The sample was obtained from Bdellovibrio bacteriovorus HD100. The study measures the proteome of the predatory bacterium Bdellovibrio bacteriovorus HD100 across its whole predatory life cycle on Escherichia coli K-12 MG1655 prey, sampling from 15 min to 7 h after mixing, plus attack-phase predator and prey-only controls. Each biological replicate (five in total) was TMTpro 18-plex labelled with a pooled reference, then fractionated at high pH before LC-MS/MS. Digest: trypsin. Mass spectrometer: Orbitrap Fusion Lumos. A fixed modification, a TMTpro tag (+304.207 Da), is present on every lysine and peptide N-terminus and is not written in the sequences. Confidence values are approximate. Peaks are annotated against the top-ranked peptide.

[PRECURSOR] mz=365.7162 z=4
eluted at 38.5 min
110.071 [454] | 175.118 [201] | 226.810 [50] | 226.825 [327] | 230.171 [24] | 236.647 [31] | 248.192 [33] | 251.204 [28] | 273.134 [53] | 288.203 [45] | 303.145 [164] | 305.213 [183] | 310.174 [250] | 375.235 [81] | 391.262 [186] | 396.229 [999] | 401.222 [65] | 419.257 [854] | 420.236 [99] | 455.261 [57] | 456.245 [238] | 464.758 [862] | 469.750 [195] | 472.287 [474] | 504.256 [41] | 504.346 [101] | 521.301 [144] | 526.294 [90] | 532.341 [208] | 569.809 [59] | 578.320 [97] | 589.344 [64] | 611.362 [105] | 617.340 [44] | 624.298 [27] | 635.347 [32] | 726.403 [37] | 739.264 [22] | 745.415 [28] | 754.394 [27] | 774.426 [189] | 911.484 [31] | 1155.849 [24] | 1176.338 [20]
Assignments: {"y1": 175.118, "y2": 288.203, "y3": 375.235, "y4": 472.287, "y4++": 236.647, "y6++": 396.229, "y7++": 464.758, "y7+++": 310.174, "y8++": 521.301, "b1": 419.257, "b2": 532.341, "y4-NH3": 455.261, "y5-NH3": 611.362, "y6-NH3": 774.426, "y7-NH3": 911.484, "y7-NH3++": 456.245, "b7-NH3++": 578.320, "a1": 391.262, "a2": 504.346, "int(YRPS)": 504.256, "H immonium": 110.071, "intact tag": 305.213}
Shortlist:
1. NIHYRPSIR, 99%
Monoisotopic mass: 1458.8380 Da; Cleavages seen: 7 of 8; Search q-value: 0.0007; Source protein: Uncharacterized protein (Bd0895, Q6MPG0); Location: 316-324; Protein's organism: Bdellovibrio bacteriovorus